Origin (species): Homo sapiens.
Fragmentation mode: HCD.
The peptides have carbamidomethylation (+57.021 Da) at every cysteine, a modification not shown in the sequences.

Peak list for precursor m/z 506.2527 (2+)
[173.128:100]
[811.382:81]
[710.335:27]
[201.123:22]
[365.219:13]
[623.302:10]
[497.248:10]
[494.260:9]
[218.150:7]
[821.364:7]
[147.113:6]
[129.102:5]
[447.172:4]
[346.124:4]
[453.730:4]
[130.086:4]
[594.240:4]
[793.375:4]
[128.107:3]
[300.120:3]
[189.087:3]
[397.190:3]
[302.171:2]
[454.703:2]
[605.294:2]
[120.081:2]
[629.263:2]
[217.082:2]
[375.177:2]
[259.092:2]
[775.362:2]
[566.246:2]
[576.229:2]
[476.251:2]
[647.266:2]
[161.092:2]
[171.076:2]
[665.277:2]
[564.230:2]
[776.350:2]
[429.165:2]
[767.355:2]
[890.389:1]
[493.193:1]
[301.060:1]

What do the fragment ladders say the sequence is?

The precursor ion (m/z 506.2527, charge 2+) has a neutral mass of 1010.491 Da.

y series, C-terminal residue first, counted from water plus a proton (19.018):
y1 147.113: +128.095 = K
y2 218.150: +71.037 = A
y3 365.219: +147.069 = F
y4 494.260: +129.041 = E
y5 623.302: +129.042 = E
y6 710.335: +87.033 = S
y7 811.382: +101.047 = T
Step from the final y ion to the whole peptide (MH+): 200.12 = a gap that fits L/I + S, or T + V (order open)

The b series goes from the N-terminus, and its starting value is a proton (1.007):
b2 201.123: +200.116 = a gap that fits L/I + S, or T + V (order open)
b3 302.171: +101.048 = T

Result: [200.116 Da]TSEEFAK, incomplete where a mass is shown.

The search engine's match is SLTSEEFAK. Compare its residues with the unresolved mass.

Gap 200.116 -> SL (200.116)
Whole peptide: calculated 1010.492 Da, measured 1010.491.

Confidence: 99%
Matched peaks: {"y1+": 147.11, "y2+": 218.15, "y3+": 365.22, "y4+": 494.26, "y5+": 623.30, "y6+": 710.34, "y7+": 811.38, "b2+": 201.12, "b3+": 302.17, "y1-H2O+": 129.10, "y1-NH3+": 130.09, "y4-H2O+": 476.25, "y5-H2O+": 605.29, "y7-H2O+": 793.38, "y7-H2O++": 397.19, "y8-H2O++": 453.73, "b7-H2O+": 776.35, "a2+": 173.13, "precursor-H2O++": 497.25, "internal-TS-CO": 161.09, "internal-TS-H2O": 171.08, "internal-TS": 189.09, "internal-SE": 217.08, "internal-EE": 259.09, "internal-SEE": 346.12, "internal-TSEE": 447.17, "internal-SEEF": 493.19, "imm(F)": 120.08}